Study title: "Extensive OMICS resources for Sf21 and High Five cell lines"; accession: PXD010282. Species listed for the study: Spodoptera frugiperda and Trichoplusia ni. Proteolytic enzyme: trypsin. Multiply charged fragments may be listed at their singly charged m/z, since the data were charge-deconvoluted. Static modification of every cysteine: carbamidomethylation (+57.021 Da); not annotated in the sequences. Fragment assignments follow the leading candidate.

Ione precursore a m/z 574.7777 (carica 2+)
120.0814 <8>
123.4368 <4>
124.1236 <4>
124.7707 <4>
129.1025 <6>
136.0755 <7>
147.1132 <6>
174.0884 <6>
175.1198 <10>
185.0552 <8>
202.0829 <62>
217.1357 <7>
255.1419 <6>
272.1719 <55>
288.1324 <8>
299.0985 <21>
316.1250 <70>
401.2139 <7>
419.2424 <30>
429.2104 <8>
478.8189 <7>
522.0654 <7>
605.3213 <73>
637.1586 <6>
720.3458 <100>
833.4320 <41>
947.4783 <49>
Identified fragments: y(1) (175.1198), y(2) (272.1719), y(3) (419.2424), y(4) (605.3213), y(5) (720.3458), y(6) (833.4320), y(7) (947.4783), b(2) (202.0829), b(3) (316.1250), b(4) (429.2104), y(2)-NH3 (255.1419), b(2)-NH3 (185.0552), b(3)-NH3 (299.0985), a(2) (174.0884), a(3) (288.1324), a(4) (401.2139), immonium F (120.0814)
Assignment: SNNLDWFPR
Conf.: very strong
Modifications: none
Chemical formula: C52H73N15O15
Precursor error: -0.2 ppm
Matched intensity: 91%
Bond coverage: 7 of 8
From protein: Inositol 1,4,5-trisphosphate receptor (LOC113498357, A0A7E5W0L4)
Residues: 2642-2650